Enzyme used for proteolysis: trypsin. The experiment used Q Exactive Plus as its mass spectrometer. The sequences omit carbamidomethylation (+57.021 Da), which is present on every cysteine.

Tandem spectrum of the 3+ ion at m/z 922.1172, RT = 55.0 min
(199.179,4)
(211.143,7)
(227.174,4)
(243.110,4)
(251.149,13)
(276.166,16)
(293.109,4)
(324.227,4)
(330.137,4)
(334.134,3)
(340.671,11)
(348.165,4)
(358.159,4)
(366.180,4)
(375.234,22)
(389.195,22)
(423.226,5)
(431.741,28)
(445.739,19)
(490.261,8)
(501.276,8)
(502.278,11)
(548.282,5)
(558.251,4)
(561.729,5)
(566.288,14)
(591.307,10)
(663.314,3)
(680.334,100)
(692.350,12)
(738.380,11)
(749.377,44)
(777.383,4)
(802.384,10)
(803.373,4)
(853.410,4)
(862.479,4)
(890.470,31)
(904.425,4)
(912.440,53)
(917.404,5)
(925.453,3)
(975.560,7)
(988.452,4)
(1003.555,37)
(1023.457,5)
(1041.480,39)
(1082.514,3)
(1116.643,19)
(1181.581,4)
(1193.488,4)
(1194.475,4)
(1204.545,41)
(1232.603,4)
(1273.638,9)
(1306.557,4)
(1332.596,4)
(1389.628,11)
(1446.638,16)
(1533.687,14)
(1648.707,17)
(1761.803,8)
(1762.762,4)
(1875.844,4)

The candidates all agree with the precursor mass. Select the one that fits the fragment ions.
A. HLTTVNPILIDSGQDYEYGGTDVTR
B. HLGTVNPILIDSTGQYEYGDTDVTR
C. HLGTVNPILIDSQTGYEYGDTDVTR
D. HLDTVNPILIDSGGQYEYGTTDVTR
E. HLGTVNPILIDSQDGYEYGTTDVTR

D, HLDTVNPILIDSGGQYEYGTTDVTR.

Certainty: 0.99
Fragment matches: 199.179 internal IL-28, 211.143 internal PI, 227.174 internal IL, 243.110 internal GGQ, 251.149 b2, 276.166 y2, 324.227 internal PIL, 330.137 internal SGGQ, 340.671 b6(2+), 348.165 b3-18, 366.180 b3, 375.234 y3, 389.195 b7(2+), 445.739 b8(2+), 490.261 y4, 502.278 b9(2+), 548.282 b5-18, 566.288 b5, 591.307 y5, 663.314 b6-17, 680.334 b6, 692.350 y6, 749.377 y7, 777.383 b7, 862.479 a8, 890.470 b8, 912.440 y8, 975.560 a9, 1003.555 b9, 1041.480 y9, 1116.643 b10, 1204.545 y10, 1332.596 y11, 1389.628 y12, 1446.638 y13, 1533.687 y14, 1648.707 y15, 1761.803 y16